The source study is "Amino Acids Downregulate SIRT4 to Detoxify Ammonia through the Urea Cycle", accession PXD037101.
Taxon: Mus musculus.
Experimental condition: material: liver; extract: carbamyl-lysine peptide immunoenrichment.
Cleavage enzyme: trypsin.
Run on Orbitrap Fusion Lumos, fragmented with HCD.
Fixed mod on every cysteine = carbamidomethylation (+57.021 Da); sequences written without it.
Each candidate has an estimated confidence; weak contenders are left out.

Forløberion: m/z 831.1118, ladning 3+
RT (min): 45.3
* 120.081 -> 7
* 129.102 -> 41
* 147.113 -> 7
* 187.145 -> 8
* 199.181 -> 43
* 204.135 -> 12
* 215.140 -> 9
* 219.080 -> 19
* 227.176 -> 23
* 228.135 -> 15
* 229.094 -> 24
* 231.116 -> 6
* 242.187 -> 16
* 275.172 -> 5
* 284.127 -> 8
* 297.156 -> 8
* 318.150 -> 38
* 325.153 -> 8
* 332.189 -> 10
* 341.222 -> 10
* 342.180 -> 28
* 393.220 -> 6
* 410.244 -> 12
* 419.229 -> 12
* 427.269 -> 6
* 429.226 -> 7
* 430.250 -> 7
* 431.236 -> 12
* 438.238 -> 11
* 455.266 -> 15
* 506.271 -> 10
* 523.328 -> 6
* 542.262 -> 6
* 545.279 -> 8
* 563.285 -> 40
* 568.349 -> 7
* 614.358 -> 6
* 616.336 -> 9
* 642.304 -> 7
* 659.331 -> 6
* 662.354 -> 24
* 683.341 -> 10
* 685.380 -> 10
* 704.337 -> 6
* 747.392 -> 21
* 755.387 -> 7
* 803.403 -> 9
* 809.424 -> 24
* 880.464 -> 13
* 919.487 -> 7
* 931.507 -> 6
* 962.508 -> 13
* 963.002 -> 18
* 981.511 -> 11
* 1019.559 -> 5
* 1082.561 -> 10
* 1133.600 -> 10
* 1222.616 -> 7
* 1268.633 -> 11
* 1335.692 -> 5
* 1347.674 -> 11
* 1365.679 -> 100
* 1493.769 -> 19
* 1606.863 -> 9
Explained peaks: 147.113: y1; 204.135: y2; 275.172: y3; 419.229: y5; 506.271: y6; 563.285: y7; 662.354: y8; 809.424: y9; 880.464: y10; 981.511: y11; 1082.561: y12; 1268.633: y14; 1365.679: y15; 683.341: y15^2; 1493.769: y16; 747.392: y16^2; 1606.863: y17; 962.508: y20^2; 227.176: b2; 341.222: b3; 455.266: b4; 568.349: b5; 129.102: y1-18; 545.279: y7-18; 1347.674: y15-18; 438.238: b4-17; 199.181: a2; 427.269: a4; 219.080: internal-SM; 228.135: internal-LN; 229.094: internal-NN; 242.187: internal-IK; 284.127: internal-PGE; 318.150: internal-SMV; 342.180: internal-LNN; 431.236: internal-LSMV; 120.081: Imm-F; 963.002: y20^2 isotope
Leading candidate: ILNNLSMVIKPGETTAFVGSSGAGK, very high
PTMs: none | Molecular formula: C109H183N29O35S | Theoretical neutral mass: 2490.3152 Da | Precursor mass error: -0.7 ppm | Bond coverage: 19 of 24 | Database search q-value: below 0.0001 | Species: Mus musculus | Stretches of unproven order: S6-V8, G12-E13, S21-G22